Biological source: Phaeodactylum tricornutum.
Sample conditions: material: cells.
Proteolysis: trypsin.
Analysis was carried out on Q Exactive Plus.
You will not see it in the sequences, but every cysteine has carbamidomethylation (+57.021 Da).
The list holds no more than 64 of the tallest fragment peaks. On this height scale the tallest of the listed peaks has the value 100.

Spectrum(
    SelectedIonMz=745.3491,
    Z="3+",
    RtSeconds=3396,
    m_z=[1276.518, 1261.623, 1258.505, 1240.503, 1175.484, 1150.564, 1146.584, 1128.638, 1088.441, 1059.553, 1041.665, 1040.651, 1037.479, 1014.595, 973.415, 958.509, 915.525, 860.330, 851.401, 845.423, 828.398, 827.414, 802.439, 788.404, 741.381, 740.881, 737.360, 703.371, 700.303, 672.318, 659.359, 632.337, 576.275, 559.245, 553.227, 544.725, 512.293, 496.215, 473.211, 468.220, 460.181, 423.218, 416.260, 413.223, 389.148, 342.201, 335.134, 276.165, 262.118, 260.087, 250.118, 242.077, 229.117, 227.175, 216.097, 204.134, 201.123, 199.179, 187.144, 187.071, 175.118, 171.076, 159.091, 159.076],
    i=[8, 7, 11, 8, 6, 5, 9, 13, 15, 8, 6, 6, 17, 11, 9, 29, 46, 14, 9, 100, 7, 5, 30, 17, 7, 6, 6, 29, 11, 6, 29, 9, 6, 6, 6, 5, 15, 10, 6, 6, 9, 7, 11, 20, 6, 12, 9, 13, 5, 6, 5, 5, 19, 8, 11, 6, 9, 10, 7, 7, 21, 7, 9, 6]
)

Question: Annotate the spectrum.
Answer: [(175.12, "y1"), (276.17, "y2"), (413.22, "y3"), (512.29, "y4"), (659.36, "y5"), (788.40, "y6"), (845.42, "y7"), (423.22, "y7++"), (958.51, "y8"), (1059.55, "y9"), (1146.58, "y10"), (1261.62, "y11"), (260.09, "b3"), (496.22, "b5"), (553.23, "b6"), (700.30, "b7"), (860.33, "b8"), (973.42, "b9"), (1088.44, "b10"), (544.73, "b10++"), (1175.48, "b11"), (1276.52, "b12"), (827.41, "y7-H2O"), (828.40, "y7-NH3"), (242.08, "b3-H2O"), (1258.51, "b12-H2O"), (468.22, "a5"), (159.08, "int. GE-CO"), (187.07, "int. GE"), (201.12, "int. LD-CO"), (229.12, "int. LD"), (389.15, "int. CLD")]

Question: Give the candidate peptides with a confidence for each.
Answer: GSDVHGFCLDSTIGEFVHTR
Est. probability: 99%
Probably co-isolated: SGAFNVLVATDVAAR, 2+, precursor 745.90. Ions: b3 216.10, y4 416.26, b6 576.28, y6 632.34, y7 703.37, y8 802.44, y9 915.53, y10 1014.60, y11 1128.64